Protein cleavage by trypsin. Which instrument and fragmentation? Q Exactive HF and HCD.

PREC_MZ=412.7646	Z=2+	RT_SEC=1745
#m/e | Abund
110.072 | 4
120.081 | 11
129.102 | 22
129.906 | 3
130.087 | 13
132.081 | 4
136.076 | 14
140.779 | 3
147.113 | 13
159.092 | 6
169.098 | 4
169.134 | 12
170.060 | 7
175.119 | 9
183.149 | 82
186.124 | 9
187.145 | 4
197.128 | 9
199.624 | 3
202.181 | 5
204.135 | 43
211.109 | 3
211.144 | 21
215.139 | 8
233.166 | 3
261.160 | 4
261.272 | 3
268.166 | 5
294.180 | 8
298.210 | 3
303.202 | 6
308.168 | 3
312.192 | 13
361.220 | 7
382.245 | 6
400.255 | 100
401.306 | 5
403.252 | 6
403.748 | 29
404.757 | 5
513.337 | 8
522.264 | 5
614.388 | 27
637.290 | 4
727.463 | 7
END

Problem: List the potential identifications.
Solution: PITIPVGK (99%)

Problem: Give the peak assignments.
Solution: y1-H2O = 129.102, y1-NH3 = 130.087, y1 = 147.113, internal-PV-CO = 169.134, a2 = 183.149, y2-H2O = 186.124, internal-IT-CO = 187.145, internal-PV = 197.128, y2 = 204.135, b2 = 211.144, internal-IT = 215.139, b3-H2O = 294.180, y3 = 303.202, b3 = 312.192, y4-H2O = 382.245, y4 = 400.255, y5 = 513.337, y6 = 614.388

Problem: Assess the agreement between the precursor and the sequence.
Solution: theoretical_mz=412.7656; error=-2.5 ppm.

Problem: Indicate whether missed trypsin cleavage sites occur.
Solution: None present.

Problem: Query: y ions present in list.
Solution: y1, y2, y3, y4, y5 and y6.

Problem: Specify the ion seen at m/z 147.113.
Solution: Identity of m/z 147.113: y1 - the last residue (K), charge 1+.